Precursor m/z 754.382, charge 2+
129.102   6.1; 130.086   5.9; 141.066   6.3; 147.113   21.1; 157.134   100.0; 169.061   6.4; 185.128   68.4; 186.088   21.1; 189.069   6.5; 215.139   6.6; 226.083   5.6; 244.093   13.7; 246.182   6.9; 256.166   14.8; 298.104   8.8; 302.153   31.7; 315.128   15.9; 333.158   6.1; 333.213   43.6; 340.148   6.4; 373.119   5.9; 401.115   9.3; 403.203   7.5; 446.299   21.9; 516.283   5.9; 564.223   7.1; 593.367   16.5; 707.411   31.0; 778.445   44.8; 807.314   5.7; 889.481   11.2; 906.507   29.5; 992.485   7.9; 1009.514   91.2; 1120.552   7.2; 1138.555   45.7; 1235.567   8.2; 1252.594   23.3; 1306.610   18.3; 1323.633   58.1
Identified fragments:
147.113,y1
246.182,y2
333.213,y3
446.299,y4
593.367,y5
707.411,y6
778.445,y7
906.507,y8
1009.514,y9
1138.555,y10
1252.594,y11
1323.633,y12
185.128,b2
256.166,b3
129.102,y1-H2O
130.086,y1-NH3
889.481,y8-NH3
992.485,y9-NH3
1120.552,y10-H2O
1235.567,y11-NH3
1306.610,y12-NH3
157.134,a2
186.088,internal AN
226.083,internal NE-H2O
244.093,internal NE
315.128,internal ANE
333.158,internal ANF
Proposed peptides:
#1 AIANECQANFISVK: 0.99
Chemical formula: C65H106N18O21S
Calculated monoisotopic mass: 1506.7501 Da
Matched intensity: 87%
Bond coverage: 12 of 13
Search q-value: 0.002
Measured neutral mass: 1506.749 Da

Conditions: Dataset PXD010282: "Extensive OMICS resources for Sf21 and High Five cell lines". Species in the dataset: Spodoptera frugiperda and Trichoplusia ni. Recorded for this sample: strain: High Five; material: cells; extract: tryptic peptides, high pH reversed-phase prefractionated; method: MaxQuant Andromeda peak list, HCD FTMS. The digest was prepared with trypsin. The peak lists were processed by MaxQuant, which moves fragments of known charge to their 1+ m/z.